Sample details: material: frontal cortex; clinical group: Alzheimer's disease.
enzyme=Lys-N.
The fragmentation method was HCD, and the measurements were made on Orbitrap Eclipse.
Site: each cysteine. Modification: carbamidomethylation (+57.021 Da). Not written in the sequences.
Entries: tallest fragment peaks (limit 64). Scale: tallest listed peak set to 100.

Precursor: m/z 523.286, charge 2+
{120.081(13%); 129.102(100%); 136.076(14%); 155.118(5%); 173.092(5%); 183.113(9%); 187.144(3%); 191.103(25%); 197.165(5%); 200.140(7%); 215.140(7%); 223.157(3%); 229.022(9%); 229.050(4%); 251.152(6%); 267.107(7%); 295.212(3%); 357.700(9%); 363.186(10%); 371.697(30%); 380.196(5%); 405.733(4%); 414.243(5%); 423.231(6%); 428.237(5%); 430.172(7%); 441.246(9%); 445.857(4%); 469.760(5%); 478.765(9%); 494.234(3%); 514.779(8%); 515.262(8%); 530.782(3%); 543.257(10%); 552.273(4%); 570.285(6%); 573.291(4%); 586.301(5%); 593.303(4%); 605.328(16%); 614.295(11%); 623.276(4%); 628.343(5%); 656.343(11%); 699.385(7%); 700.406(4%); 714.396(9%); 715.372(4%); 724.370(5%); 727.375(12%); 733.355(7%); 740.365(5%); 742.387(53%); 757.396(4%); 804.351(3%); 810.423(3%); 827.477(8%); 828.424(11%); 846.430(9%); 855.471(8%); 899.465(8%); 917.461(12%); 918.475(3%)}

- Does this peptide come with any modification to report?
  None.

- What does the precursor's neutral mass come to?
  1044.557 Da, calculated as (m/z − 1.00728) × 2.

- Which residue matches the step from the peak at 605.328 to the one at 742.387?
  Gap of 137.059 observed, consistent with residue mass 137.059 for histidine (H).

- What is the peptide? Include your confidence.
    KALYEHLTA 0.99

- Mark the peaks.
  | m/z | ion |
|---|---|
| 136.076 | imm(Y) |
| 173.092 | y(2)-18 |
| 183.113 | b(2)-17 |
| 187.144 | internal LT-28 |
| 191.103 | y(2) |
| 200.140 | b(2) |
| 215.140 | internal LT |
| 267.107 | internal EH |
| 295.212 | b(3)-18 |
| 363.186 | b(6)-17^2 |
| 371.697 | b(6)^2 |
| 423.231 | y(4)-18 |
| 428.237 | b(7)^2 |
| 430.172 | internal YEH |
| 441.246 | y(4) |
| 469.760 | b(8)-18^2 |
| 478.765 | b(8)^2 |
| 514.779 | parent-17^2 |
| 543.257 | internal LYEH |
| 552.273 | y(5)-18 |
| 570.285 | y(5) |
| 605.328 | b(5) |
| 714.396 | a(6) |
| 724.370 | b(6)-18 |
| 733.355 | y(6) |
| 742.387 | b(6) |
| 827.477 | a(7) |
| 828.424 | y(7)-18 |
| 846.430 | y(7) |
| 855.471 | b(7) |
| 899.465 | y(8)-18 |
| 917.461 | y(8) |

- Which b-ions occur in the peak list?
  b2, b5, b6, b7 and b8.